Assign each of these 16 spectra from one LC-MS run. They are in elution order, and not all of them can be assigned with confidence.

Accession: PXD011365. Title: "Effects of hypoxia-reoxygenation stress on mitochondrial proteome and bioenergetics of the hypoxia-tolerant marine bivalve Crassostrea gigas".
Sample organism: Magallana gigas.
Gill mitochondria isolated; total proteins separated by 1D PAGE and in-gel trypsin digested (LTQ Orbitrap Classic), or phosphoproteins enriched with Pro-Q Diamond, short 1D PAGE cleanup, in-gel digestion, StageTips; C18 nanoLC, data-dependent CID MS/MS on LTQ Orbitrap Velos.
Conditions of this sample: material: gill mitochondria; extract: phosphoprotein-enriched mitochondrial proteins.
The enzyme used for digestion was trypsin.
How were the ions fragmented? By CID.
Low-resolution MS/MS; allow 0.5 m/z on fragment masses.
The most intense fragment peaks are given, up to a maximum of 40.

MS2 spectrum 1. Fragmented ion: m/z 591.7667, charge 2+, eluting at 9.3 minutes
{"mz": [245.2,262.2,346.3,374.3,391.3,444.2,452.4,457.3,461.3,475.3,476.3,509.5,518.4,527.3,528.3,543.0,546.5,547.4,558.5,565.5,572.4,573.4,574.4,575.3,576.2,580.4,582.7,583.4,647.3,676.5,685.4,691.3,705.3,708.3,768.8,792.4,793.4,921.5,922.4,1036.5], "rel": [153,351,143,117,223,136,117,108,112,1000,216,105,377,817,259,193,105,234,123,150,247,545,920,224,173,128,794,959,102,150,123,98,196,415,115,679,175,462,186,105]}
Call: FNESDN[+0.9840]EKAK
Estimated probability: 0.99
Monoisotopic mass: 1181.5200 Da; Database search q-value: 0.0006; Order not fixed by the main ion series: D5-N6, K8-A9
Peak labels:
245.2	b2-NH3
262.2	b2
346.3	y3
374.3	b3-NH3
391.3	b3
452.4	y8-H2O^2
457.3	y4-H2O
461.3	b4-NH3
475.3	y4
476.3	y4 isotope
518.4	y9^2
572.4	y5-H2O
582.7	precursor-H2O^2
691.3	b6-NH3
705.3	y6
708.3	b6
792.4	y7
793.4	y7 isotope
921.5	y8
922.4	y8 isotope
1036.5	b9

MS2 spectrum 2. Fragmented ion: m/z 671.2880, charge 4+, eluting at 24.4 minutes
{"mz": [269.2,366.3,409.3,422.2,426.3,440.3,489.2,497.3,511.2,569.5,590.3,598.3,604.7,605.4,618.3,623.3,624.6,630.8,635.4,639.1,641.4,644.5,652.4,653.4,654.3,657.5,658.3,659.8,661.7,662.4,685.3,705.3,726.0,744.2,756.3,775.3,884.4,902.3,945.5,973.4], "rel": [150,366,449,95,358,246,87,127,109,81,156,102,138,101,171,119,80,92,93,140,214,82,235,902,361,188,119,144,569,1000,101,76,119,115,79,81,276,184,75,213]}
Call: YSSDNHETTSSSHAGISQSSEEANR selected as M+1
Estimated probability: 0.45
Peak labels:
489.2	y4
605.4	b11^2
618.3	y5
630.8	b18^3
705.3	y6
775.3	y7-NH3
902.3	y8-H2O
945.5	b18^2

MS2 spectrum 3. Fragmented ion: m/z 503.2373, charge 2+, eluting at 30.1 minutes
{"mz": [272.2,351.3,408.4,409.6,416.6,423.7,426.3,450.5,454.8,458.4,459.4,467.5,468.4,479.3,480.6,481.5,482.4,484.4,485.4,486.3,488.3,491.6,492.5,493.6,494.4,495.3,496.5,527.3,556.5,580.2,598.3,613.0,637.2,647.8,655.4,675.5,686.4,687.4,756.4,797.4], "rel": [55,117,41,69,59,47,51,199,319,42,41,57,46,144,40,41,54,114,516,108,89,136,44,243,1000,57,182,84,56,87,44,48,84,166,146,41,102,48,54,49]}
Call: LNPTTQTGC[+71.0371]
Estimated probability: 0.55
Peak labels:
351.3	y3
408.4	b4-H2O
426.3	b4
479.3	y4
494.4	precursor-H2O^2
527.3	b5
580.2	y5
655.4	b6
756.4	b7

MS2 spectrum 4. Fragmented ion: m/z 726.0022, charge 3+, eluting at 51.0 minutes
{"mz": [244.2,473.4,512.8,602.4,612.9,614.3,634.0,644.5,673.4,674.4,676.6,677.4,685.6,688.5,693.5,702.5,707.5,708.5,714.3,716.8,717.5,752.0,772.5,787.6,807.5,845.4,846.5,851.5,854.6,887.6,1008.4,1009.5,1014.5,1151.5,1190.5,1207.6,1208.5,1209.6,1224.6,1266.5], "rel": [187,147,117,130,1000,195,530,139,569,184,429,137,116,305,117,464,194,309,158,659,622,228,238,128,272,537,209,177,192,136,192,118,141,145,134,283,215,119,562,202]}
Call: YREEVETEDDHVAEAVQR selected as M+1
Estimated probability: 0.99
Monoisotopic mass: 2173.9876 Da; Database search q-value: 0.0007; Order not fixed by the main ion series: Y1-E6, T7-D9, V16-R18
Peak labels:
473.4	y4
512.8	y9^2
602.4	y5
634.0	b10^2
673.4	y6
674.4	y6 isotope
685.6	y12^2
693.5	b11-H2O^2
702.5	b11^2
752.0	b12^2
772.5	y7
787.6	b13^2
887.6	b15^2
1008.4	a8
1151.5	b9
1266.5	b10

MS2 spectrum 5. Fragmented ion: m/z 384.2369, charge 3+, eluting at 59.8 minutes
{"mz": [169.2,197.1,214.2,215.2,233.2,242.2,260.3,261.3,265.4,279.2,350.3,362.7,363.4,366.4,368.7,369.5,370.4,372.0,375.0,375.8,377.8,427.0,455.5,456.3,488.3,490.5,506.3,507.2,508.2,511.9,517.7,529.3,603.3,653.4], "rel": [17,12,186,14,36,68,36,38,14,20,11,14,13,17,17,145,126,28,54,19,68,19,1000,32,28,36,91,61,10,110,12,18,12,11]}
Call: [+57.0215]-ALGLPIERPK
Estimated probability: 0.65
Peak labels:
214.2	a2
242.2	b2
455.5	y8^2
511.9	y9^2

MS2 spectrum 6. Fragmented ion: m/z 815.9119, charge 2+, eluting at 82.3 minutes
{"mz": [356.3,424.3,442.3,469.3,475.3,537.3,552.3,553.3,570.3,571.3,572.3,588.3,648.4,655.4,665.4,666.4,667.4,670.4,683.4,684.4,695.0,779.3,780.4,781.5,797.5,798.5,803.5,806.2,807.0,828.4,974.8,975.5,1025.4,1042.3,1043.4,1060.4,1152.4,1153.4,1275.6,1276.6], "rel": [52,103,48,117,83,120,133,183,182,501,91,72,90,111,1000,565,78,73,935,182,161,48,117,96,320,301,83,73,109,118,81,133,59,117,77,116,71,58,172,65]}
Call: NQLN[+0.9840]GQFGTVPEVAR
Estimated probability: 0.95
Monoisotopic mass: 1629.8111 Da; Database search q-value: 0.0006; Order not fixed by the main ion series: N1-Q2, N4-G5, G8-T9, P11-R15
Peak labels:
356.3	b3
552.3	y10^2
553.3	y5-H2O
571.3	y5
572.3	y5 isotope
670.4	y6
695.0	y13^2
807.0	precursor-H2O^2
828.4	y8
975.5	y9
1060.4	b10
1275.6	y12
1276.6	y12 isotope

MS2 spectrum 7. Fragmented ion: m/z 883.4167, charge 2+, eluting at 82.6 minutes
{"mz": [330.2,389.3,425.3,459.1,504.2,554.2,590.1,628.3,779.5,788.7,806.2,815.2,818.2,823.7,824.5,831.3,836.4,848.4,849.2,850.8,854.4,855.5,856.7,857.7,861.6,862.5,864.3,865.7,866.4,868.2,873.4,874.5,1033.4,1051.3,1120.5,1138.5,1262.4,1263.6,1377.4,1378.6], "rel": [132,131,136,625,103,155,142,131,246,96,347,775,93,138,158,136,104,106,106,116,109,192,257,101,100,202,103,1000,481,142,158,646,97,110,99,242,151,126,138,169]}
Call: no peptide assigned

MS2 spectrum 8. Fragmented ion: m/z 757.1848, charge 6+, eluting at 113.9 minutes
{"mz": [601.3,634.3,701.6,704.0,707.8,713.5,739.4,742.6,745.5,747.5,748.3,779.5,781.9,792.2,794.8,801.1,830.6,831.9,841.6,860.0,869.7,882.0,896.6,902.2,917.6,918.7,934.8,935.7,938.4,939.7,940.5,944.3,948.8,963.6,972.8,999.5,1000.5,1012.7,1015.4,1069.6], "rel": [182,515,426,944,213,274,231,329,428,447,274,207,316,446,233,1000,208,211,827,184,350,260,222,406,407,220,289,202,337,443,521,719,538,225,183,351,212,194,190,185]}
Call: EKIPDPDAEKPEDWDENEPEKIVDSEATKPDGWLEDENK selected as M+1
Estimated probability: 0.85
Monoisotopic mass: 4536.0616 Da; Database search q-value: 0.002; Order not fixed by the main ion series: E1-E16, N17-E18, P19-V23, S25-E26, A27-W33, E35-K39
Peak labels:
634.3	y5
747.5	y6
748.3	y6 isotope
801.1	y21^3
860.0	y15^2
882.0	y23^3
902.2	b23^3
1012.7	b26^3
1069.6	b18^2

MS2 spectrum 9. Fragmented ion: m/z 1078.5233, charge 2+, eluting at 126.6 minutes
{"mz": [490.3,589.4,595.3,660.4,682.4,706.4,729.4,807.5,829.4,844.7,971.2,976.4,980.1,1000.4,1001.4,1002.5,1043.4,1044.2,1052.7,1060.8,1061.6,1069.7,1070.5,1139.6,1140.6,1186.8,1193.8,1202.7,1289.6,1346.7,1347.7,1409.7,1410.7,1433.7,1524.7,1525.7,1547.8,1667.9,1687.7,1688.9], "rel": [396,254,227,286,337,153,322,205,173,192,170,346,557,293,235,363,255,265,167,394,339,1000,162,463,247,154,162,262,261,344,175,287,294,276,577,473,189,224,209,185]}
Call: QQVLYN[+0.9840]GNVYFFSPYSTK
Estimated probability: 0.65
Other candidates: QQVLYNGN[+0.9840]VYFFSPYSTK (prob. 0.20)
Positional isomers that this scan does not fully resolve.
Peak labels (best match):
595.3	y5
682.4	y6
729.4	b6-H2O
829.4	y7
844.7	y14^2
976.4	y8
1000.4	b9-NH3
1001.4	b9-NH3 isotope
1069.7	precursor-H2O^2
1139.6	y9
1140.6	y9 isotope
1409.7	y12
1410.7	y12 isotope
1524.7	y13
1525.7	y13 isotope
1687.7	y14
1688.9	y14 isotope

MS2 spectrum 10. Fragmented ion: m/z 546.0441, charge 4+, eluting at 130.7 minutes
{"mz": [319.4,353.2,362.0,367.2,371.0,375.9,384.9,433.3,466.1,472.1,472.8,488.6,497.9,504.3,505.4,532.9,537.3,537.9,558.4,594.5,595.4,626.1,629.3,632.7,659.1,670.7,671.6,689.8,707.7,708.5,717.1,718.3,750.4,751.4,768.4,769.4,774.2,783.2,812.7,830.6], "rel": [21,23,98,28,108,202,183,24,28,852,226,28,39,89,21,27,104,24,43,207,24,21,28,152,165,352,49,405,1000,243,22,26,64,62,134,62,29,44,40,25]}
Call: N[+0.9840]GNDRPLPEAIKEELPLFK
Estimated probability: 0.80
Other candidates: NGN[+0.9840]DRPLPEAIKEELPLFK (prob. 0.15)
Positional isomers that this scan does not fully resolve.
Peak labels (best match):
384.9	b7^2
472.1	y12^3
497.9	b9^2
504.3	y4
505.4	y4 isotope
558.4	b5
594.5	y10^2
632.7	y16^3
659.1	y11^2
670.7	y17^3
689.8	y18^3
707.7	y12^2
718.3	b13^2
750.4	b7-H2O
768.4	b7
769.4	b7 isotope
812.7	y14^2

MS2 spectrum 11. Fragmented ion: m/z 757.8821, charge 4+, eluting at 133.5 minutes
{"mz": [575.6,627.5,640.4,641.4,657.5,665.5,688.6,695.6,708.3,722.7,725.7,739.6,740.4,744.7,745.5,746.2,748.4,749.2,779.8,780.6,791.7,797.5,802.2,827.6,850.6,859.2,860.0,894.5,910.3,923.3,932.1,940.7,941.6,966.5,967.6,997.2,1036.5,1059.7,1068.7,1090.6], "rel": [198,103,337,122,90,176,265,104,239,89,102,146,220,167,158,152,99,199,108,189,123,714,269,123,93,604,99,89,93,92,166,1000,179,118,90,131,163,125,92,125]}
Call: [+57.0215]-KDPEIPLGELYNNIYIHPDPDYTVR
Estimated probability: 0.20
Other candidates: KD[+57.0215]PEIPLGELYNNIYIHPDPDYTVR (prob. 0.05); K[+57.0215]DPEIPLGELYNNIYIHPDPDYTVR (prob. 0.05)
Positional isomers that this scan does not fully resolve.
Peak labels (best match):
640.4	b5
641.4	b5 isotope
797.5	y20^3
802.2	y13^2
827.6	b14^2
850.6	b7
859.2	y14^2
940.7	y15^2
997.2	y16^2
1036.5	b9

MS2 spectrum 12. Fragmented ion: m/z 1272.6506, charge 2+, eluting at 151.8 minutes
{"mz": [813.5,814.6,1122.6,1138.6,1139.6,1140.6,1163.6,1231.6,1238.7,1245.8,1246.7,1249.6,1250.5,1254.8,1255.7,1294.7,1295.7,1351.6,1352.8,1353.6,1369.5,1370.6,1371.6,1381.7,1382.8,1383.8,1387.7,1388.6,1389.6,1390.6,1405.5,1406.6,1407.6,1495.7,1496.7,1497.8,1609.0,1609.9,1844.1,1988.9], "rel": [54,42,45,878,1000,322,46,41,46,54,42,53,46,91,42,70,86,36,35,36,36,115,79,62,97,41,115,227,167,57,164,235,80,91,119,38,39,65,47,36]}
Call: GVDGDLGSSFLNSGVPN[+0.9840]NPLLELTK
Estimated probability: 0.45
Other candidates: GVDGDLGSSFLNSGVPNN[+0.9840]PLLELTK (prob. 0.35)
Positional isomers that this scan does not fully resolve.
Peak labels (best match):
813.5	y7
1122.6	y10-NH3
1139.6	y10
1140.6	y10 isotope
1231.6	b13-H2O
1238.7	y11
1249.6	b13
1250.5	b13 isotope
1295.7	y12
1382.8	y13
1383.8	y13 isotope
1387.7	b15-H2O
1388.6	b15-NH3
1389.6	b15-NH3 isotope
1405.5	b15
1496.7	y14
1497.8	y14 isotope
1609.9	y15
1844.1	y17

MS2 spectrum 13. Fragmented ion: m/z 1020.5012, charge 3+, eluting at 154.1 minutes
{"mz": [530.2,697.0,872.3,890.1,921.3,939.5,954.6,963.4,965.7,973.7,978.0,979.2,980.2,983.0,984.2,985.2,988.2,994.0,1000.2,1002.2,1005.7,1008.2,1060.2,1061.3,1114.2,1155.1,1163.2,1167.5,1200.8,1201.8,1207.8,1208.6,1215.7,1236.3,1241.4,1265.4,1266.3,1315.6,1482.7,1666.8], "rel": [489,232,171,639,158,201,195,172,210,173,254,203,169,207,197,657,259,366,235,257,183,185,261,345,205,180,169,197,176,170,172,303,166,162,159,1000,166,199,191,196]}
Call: EVGILVNNVGVMYDYPQYFLDVPEER selected as M+1
Estimated probability: 0.60
Peak labels:
530.2	y4
697.0	y11^2
921.3	b9-NH3
983.0	y15^2
1061.3	y17^2
1167.5	y9 or y19^2
1208.6	b12-NH3
1215.7	b21^2 or y20-H2O^2
1265.4	b22^2
1666.8	b15

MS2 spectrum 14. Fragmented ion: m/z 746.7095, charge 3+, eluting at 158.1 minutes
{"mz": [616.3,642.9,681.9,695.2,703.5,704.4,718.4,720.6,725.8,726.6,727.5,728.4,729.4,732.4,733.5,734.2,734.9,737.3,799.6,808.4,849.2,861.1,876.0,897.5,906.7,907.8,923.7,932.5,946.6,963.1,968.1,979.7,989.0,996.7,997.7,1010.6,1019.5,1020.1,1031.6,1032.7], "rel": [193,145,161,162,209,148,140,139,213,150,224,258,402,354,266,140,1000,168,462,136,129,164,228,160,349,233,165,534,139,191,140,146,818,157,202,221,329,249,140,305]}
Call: SVED[+14.0157]EIDKTFDSLEQIISR
Estimated probability: 0.15
Other candidates: SVEDEIDKTFD[+14.0157]SLEQIISR (prob. 0.10); SVE[+14.0157]DEIDKTFDSLEQIISR (prob. 0.10)
Positional isomers that this scan does not fully resolve.
Peak labels (best match):
616.3	y5
727.5	y6-H2O
728.4	y6-NH3
876.0	b15^2
897.5	y15^2
932.5	b16^2
989.0	b17^2
1031.6	b9
1032.7	b18^2

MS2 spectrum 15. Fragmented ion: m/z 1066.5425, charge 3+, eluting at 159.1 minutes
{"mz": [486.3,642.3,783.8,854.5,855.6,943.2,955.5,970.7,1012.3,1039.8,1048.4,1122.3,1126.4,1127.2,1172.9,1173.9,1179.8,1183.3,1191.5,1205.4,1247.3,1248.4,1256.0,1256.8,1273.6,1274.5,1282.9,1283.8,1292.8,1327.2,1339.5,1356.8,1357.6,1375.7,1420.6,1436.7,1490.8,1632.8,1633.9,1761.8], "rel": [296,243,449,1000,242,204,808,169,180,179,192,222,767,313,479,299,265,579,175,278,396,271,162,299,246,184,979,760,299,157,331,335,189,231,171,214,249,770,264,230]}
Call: no peptide assigned

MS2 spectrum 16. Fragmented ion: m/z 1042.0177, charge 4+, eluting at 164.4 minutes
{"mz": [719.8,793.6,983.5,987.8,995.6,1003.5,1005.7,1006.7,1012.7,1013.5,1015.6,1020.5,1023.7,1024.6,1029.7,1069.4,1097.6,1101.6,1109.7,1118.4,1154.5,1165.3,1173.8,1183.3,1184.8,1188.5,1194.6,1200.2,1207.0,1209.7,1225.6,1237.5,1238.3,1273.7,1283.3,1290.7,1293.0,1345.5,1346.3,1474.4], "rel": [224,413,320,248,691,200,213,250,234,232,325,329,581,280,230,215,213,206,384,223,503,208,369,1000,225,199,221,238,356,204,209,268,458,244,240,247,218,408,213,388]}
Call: SIGPLVFVFTGSGNVSQGAQEVFQEFPHEYIEPESLPK selected as M+1
Estimated probability: 0.20
Other candidates: SIGPLVFVFTGSGNVSQGAQ[+0.9840]EVFQEFPHEYIEPESLPK (prob. 0.15); SIGPLVFVFTGSGN[+0.9840]VSQGAQEVFQEFPHEYIEPESLPK (prob. 0.10); SIGPLVFVFTGSGNVSQ[+0.9840]GAQEVFQEFPHEYIEPESLPK (prob. 0.05)
Peak labels (best match):
719.8	y12^2
793.6	y13^2
995.6	y16^2
1109.7	y18^2
1173.8	y19^2
1200.2	y32^3 or y20-H2O^2
1225.6	b24^2
1237.5	y21^2
1345.5	y23^2